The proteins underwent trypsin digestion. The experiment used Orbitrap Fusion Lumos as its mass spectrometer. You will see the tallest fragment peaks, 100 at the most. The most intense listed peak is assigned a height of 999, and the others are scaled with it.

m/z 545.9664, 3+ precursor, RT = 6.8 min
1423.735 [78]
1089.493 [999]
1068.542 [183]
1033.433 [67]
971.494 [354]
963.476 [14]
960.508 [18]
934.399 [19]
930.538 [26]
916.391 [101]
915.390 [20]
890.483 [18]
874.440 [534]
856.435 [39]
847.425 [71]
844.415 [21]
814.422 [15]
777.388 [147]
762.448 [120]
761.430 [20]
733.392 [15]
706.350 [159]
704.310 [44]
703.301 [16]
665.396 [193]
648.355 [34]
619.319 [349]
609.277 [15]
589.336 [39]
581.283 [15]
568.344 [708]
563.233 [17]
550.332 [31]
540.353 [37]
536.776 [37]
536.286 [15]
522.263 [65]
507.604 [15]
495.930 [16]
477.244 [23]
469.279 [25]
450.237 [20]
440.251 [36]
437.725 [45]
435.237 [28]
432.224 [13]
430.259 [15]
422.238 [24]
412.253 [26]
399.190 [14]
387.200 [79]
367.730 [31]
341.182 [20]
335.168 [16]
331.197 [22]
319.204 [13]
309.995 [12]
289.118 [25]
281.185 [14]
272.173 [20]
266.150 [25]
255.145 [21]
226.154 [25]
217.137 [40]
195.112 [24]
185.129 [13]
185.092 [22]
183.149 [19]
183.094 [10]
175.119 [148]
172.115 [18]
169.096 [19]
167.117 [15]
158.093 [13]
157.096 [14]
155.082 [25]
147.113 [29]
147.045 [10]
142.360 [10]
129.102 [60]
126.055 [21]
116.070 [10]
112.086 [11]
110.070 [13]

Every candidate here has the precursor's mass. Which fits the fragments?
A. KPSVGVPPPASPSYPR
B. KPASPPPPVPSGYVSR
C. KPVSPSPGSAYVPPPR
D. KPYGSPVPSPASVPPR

Answer: A

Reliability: confident
Annotated peaks: 112.086 (R-NH3 immonium), 157.096 (b3++), 158.093 (y1-NH3), 167.117 (int. PP-CO), 169.096 (int. PA), 175.119 (y1), 185.092 (int. PS), 195.112 (int. PP), 226.154 (b2), 255.145 (y2-NH3), 266.150 (int. PPA), 272.173 (y2), 341.182 (int. PSVG), 412.253 (b4), 430.259 (b9++), 435.237 (y3), 437.725 (y8++), 440.251 (int. PSVGV), 450.237 (int. PPPAS), 469.279 (b5), 477.244 (y9-H2O++), 522.263 (y4), 550.332 (b6-H2O), 568.344 (b6), 619.319 (y5), 665.396 (b7), 706.350 (y6), 762.448 (b8), 777.388 (y7), 856.435 (y8-H2O), 874.440 (y8), 930.538 (b10), 971.494 (y9), 1068.542 (y10)